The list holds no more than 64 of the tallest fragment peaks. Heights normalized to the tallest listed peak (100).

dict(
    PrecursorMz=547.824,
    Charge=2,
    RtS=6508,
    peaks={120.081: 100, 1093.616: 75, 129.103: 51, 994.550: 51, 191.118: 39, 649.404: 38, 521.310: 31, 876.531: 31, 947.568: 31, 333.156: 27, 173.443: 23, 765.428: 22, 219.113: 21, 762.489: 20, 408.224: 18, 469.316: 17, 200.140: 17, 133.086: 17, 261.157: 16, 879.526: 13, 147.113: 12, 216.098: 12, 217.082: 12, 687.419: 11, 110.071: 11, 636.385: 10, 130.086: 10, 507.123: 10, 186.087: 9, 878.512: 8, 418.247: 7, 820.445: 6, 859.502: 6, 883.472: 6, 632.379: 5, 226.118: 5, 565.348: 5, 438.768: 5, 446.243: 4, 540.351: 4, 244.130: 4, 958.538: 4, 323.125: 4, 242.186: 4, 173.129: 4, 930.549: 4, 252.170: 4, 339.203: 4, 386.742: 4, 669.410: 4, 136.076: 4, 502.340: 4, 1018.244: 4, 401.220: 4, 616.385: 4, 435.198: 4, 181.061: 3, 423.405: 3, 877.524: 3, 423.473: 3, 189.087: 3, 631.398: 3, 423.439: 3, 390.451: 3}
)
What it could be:
* FANIKLFNK	99%
Modifications: none
Formula: C53H83N13O12
Theoretical neutral mass: 1093.6284 Da
Explained intensity: 59%
Protein match: Iron-responsive element-binding protein 2 (IREB2, P48200)
Position in protein: 799-807
Taxon: Homo sapiens
Measured neutral mass: 1093.633 Da
Fragment ions:
F immonium: 120.081
y1-H2O: 129.103
y1-NH3: 130.086
y1: 147.113
AN internal: 186.087
a2: 191.118
b2: 219.113
IK internal: 242.186
y2-NH3: 244.130
y2: 261.157
b3: 333.156
y3: 408.224
a4: 418.247
y7++: 438.768
b4: 446.243
NIKL internal: 469.316
IKLF internal: 502.340
y4: 521.310
y5-NH3: 632.379
y5: 649.404
b6-H2O: 669.410
b6: 687.419
y6: 762.489
y7-NH3: 859.502
y7: 876.531
y8-NH3: 930.549
y8: 947.568

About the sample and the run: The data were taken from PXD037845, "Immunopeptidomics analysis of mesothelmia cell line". Species: Homo sapiens. Measurement was carried out with no protease digestion. MS instrument: Orbitrap Fusion.